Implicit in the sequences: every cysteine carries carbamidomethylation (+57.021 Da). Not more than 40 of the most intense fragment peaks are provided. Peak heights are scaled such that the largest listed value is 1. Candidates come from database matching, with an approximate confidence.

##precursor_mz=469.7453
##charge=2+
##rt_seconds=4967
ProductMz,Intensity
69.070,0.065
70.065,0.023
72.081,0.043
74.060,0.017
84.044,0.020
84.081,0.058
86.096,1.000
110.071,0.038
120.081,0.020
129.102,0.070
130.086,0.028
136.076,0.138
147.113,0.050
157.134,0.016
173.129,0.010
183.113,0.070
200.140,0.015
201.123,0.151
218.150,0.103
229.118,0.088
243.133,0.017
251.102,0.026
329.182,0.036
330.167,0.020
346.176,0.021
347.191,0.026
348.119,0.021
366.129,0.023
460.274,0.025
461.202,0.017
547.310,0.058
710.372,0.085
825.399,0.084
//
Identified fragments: 147.113 is y1 +K; 218.150 is y2 +A; 347.191 is y3 +E; 460.274 is y4 +L; 547.310 is y5 +S; 710.372 is y6 +Y; 825.399 is y7 +D; 229.118 is b2 +ID; 129.102 is y1-H2O; 130.086 is y1-NH3; 200.140 is y2-H2O; 329.182 is y3-H2O; 330.167 is y3-NH3; 461.202 is b4-H2O; 201.123 is a2; 243.133 is int(LE); 251.102 is int(YS); 348.119 is int(DYS-H2O); 366.129 is int(DYS); 84.044 is imm. E-H2O; 84.081 is imm. K-NH3; 86.096 is imm. L/I; 136.076 is imm. Y
Match: IDYSLEAK (confidence 99%)
Mods: none; Formula: C42H67N9O15; Monoisotopic mass: 937.4757 Da; Bond coverage: 7 of 7; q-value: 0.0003; Source protein: Peptidoglycan deacetylase (pgdA, O25080); Taxon: Helicobacter pylori; Order not fixed by the main ion series: none

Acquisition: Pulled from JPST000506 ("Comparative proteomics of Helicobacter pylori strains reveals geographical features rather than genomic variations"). Recorded for this sample: organism: Helicobacter pylori. Digestion: trypsin.